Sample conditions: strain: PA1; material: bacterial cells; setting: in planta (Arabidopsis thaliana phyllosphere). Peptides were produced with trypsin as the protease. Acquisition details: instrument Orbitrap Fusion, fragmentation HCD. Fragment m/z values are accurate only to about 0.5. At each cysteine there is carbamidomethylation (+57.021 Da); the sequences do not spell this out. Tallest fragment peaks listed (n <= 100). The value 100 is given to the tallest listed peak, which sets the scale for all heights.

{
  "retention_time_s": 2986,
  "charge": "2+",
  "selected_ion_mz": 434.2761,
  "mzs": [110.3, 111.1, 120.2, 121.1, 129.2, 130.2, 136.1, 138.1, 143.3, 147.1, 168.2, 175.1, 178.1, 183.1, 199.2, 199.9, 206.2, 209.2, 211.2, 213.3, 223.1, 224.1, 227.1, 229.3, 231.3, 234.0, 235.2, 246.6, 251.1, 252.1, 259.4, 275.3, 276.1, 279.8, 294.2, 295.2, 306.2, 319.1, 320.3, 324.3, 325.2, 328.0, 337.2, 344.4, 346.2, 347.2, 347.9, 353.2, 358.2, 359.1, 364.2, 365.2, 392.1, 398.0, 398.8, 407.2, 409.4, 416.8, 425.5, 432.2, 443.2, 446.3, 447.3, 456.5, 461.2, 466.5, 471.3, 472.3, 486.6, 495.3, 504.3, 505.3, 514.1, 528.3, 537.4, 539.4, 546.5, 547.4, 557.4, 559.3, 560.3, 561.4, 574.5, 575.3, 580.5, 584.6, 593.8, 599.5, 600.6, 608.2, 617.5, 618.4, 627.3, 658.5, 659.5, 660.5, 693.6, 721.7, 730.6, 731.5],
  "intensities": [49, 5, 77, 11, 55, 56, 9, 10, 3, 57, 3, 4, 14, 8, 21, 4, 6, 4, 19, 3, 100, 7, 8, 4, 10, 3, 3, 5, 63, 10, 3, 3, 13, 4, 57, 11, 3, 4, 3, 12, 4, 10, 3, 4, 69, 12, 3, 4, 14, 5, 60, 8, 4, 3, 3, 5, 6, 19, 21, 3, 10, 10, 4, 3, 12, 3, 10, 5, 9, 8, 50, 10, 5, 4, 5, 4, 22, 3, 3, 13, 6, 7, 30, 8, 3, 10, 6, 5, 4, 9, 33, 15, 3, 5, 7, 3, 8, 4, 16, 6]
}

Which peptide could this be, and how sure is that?
HILPLFK
Match confidence: confident, 99%
Alternatives: none found

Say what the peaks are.
imm(F) (120.2) | y1-H2O (129.2) | y1 (147.1) | a2 (223.1) | b2 (251.1) | y2 (294.2) | b3-H2O (346.2) | b3 (364.2) | b3 M+1 (365.2) | y3 (407.2) | prec-H2O++ (425.5) | b4-H2O (443.2) | b4 (461.2) | y4 (504.3) | y4 M+1 (505.3) | b5 (574.5) | b5 M+1 (575.3) | y5 (617.5) | y5 M+1 (618.4) | y6 (730.6) | y6 M+1 (731.5)

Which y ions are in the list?
y1, y2, y3, y4, y5 and y6.

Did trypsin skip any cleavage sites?
Count: 0.

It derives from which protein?
Molybdate or tungstate transport (modB, A0A2N9AQE1), residues 46 to 52; it is shared, with other genes numbering 2.

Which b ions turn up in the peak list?
b2, b3, b4 and b5.